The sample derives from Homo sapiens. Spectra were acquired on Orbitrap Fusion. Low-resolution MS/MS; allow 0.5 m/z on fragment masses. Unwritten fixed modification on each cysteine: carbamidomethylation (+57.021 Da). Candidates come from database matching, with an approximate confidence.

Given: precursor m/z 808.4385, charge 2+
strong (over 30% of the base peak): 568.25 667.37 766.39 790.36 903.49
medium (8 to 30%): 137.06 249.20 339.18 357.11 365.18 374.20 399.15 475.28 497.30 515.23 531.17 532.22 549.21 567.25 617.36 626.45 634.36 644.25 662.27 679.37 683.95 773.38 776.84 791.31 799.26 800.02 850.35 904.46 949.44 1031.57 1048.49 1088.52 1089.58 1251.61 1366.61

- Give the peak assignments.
  339.18 = y3+ +PGR[Label:13C(6)15N(4)]; 497.30 = y5+ +GT; 568.25 = y6+ +A; 667.37 = y7+ +V; 766.39 = y8+ +V; 903.49 = y9+ +H; 1031.57 = y10+ +Q; 1088.52 = y11+ +G; 1251.61 = y12+ +Y; 626.45 = y12++; 1366.61 = y13+ +D; 683.95 = y13++; 365.18 = b3+ +K[Label:13C(6)15N(2)]LD; 850.35 = b7+; 949.44 = b8+ +V; 475.28 = b8++; 1048.49 = b9+ +V; 617.36 = y12-H2O++; 567.25 = b5-H2O+; 799.26 = precursor-H2O++; 904.46 = y9+ isotope; 1089.58 = y11+ isotope

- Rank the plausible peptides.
  K[Label:13C(6)15N(2)]LDYGQHVVAGTPGR[Label:13C(6)15N(4)], probability 99%

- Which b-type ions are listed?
  b3, b7, b8 and b9.

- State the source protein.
  Eukaryotic initiation factor 4A-III (EIF4A3, P38919), residues 152 to 166.

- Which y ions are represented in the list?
  y3, y5, y6, y7, y8, y9, y10, y11, y12 and y13.